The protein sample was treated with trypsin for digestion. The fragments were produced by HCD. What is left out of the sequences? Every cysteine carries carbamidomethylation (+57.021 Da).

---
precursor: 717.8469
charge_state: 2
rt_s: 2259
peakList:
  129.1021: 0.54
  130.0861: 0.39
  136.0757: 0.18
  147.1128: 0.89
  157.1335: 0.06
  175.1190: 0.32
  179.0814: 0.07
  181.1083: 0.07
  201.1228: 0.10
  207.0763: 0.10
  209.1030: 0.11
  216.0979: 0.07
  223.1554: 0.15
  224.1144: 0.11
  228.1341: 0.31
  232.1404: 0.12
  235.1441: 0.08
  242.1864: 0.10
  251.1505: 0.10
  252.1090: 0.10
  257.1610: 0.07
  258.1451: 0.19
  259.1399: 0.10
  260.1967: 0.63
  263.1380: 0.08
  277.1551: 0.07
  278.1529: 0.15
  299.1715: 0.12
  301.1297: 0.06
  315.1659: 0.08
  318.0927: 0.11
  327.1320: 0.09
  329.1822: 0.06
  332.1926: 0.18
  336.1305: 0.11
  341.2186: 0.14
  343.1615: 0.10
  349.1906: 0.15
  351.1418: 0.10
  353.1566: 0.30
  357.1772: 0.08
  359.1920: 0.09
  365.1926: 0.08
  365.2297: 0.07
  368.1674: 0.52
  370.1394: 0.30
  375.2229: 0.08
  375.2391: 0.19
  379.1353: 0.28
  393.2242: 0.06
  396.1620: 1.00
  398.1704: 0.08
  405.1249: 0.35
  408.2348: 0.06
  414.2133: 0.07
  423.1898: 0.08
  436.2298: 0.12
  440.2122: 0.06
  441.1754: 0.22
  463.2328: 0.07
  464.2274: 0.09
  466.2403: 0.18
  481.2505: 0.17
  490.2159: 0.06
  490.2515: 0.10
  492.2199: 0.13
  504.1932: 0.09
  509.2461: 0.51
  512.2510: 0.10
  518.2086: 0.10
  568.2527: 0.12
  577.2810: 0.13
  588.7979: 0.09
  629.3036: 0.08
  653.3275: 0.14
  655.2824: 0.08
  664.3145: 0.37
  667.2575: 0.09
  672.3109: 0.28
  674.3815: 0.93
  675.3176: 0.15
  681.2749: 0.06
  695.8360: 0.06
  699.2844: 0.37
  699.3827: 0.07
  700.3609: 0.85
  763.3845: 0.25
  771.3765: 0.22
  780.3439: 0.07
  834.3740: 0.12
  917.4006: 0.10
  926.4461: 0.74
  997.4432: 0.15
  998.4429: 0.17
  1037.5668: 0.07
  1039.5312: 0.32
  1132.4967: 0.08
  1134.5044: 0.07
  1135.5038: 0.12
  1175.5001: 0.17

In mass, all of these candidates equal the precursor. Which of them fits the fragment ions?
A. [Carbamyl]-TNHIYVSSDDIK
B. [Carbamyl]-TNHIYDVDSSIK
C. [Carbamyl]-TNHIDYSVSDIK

A: [Carbamyl]-TNHIYVSSDDIK.

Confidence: 99%
Peak identities: y1-H2O+ (129.1021); y1-NH3+ (130.0861); imm(Y) (136.0757); y1+ (147.1128); y2-H2O+ (242.1864); y2+ (260.1967); SDD internal (318.0927); NHI internal (365.1926); a3+ (368.1674); y3+ (375.2229); b3-NH3+ (379.1353); b3+ (396.1620); SSDD internal (405.1249); HIY internal (414.2133); a4+ (481.2505); y4+ (490.2515); b4-NH3+ (492.2199); b4+ (509.2461); y5+ (577.2810); y10++ (588.7979); b5-NH3+ (655.2824); y6+ (664.3145); b5+ (672.3109); y7+ (763.3845); b6+ (771.3765); y8+ (926.4461); y9+ (1039.5312); b10+ (1175.5001)